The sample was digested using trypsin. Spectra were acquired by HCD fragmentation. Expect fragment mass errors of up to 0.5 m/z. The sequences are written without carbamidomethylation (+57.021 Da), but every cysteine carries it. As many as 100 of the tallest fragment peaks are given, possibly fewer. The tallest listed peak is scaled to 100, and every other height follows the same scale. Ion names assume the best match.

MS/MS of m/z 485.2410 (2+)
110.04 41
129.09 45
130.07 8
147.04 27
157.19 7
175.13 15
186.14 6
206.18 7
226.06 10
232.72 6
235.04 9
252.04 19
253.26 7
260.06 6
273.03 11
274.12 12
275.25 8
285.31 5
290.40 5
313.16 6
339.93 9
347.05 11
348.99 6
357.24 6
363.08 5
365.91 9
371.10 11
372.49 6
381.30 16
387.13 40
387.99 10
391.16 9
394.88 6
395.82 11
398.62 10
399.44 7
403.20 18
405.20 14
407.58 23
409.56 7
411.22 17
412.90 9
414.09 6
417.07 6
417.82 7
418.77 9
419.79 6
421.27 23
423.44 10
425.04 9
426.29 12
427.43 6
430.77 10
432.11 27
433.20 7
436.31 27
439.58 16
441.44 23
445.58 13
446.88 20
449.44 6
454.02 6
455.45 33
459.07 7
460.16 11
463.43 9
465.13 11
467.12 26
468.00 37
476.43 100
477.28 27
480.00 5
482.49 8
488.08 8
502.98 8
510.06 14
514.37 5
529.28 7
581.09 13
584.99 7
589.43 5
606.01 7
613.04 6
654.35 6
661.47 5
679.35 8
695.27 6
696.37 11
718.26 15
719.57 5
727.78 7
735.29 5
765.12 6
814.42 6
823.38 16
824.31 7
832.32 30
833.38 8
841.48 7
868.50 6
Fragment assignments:
| m/z | ion |
|---|---|
| 129.09 | y1-H2O |
| 147.04 | y1 |
| 235.04 | b2-NH3 |
| 252.04 | b2 |
| 363.08 | b3-H2O |
| 371.10 | y3-H2O |
| 460.16 | y4 |
| 476.43 | p-H2O^2 |
| 510.06 | b4 |
| 581.09 | b5 |
| 695.27 | b6 |
| 718.26 | y6 |
| 814.42 | y7-H2O |
| 823.38 | b7 |
| 824.31 | b7 isotope |
| 832.32 | y7 |
| 833.38 | y7 isotope |
Candidate: HNEEANKK
P(correct): 0.99
Lower-ranked matches: none
Modifications: none
Chemical formula: C39H64N14O15
Mass error: -0.1 ppm
Share of listed intensity explained: 27%
Bonds covered: 6 of 7
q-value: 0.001
Order not shown by the fragments: none